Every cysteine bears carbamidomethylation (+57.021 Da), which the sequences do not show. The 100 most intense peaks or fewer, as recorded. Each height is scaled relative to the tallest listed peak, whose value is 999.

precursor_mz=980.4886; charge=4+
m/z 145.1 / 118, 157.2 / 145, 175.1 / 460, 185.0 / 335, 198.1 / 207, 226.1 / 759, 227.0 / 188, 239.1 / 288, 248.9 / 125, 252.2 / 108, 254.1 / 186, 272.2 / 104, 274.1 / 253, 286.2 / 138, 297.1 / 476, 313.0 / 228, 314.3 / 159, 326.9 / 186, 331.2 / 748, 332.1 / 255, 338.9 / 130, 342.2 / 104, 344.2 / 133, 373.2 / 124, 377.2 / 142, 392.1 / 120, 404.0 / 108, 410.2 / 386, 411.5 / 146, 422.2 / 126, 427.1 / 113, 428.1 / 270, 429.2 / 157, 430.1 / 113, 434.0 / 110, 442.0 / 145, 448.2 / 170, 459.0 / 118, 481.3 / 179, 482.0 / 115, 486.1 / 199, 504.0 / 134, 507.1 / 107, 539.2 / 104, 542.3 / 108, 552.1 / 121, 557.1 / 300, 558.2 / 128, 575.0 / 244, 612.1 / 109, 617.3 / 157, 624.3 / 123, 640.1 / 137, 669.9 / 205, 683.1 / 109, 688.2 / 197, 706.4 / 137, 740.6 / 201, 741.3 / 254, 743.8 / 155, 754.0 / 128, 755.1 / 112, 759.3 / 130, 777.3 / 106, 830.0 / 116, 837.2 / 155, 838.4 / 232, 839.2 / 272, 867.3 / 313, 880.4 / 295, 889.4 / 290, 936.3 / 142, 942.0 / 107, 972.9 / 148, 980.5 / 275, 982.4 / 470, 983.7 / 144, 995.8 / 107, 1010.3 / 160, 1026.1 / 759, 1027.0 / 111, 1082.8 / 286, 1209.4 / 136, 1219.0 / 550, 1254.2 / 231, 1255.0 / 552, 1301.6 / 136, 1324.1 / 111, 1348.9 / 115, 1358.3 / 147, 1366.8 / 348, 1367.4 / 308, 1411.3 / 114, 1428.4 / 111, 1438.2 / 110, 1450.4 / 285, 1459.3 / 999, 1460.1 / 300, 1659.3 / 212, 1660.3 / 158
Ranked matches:
  AATTTFLAPQPSPQ[+0.9840]ASGQISGETPVGSGGTSTTKEEDRR (very weak)
  AATTTFLAPQPSPQASGQ[+0.9840]ISGETPVGSGGTSTTKEEDRR (very weak)
  AATTTFLAPQPSPQASGQISGETPVGSGGTSTTKEEDRR selected as M+1 (very weak)
  AATTTFLAPQ[+0.9840]PSPQASGQISGETPVGSGGTSTTKEEDRR (very weak)
Neutral mass: 3917.925 Da
Peak labels under the best match: 175.1 (y1) | 226.1 (b3-H2O) | 297.1 (b6++) | 331.2 (y2) | 612.1 (y10++) | 706.4 (b7) | 777.3 (b8) | 839.2 (y16++) | 1026.1 (y20++) | 1082.8 (y21++) | 1219.0 (y24++) | 1254.2 (y25++) | 1367.4 (y27++) | 1459.3 (y29++)

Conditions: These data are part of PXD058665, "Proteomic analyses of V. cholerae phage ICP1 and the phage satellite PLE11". Species in the dataset: Vibrio cholerae O1 biovar El Tor str. N16961 and Vibrio phage ICP1_2006_E. Sample details: strain: ICP1_2006_Dha_E deltaCRISPR deltacas2-3; material: purified ICP1 virions; genotype: PLE-negative host; treatment: infection with ICP1_2006_Dha_E deltaCRISPR deltacas2-3 at MOI 2.5. The proteins underwent trypsin digestion. MS/MS on Orbitrap Fusion Lumos, fragmentation by HCD. Low-resolution MS/MS; allow 0.5 m/z on fragment masses.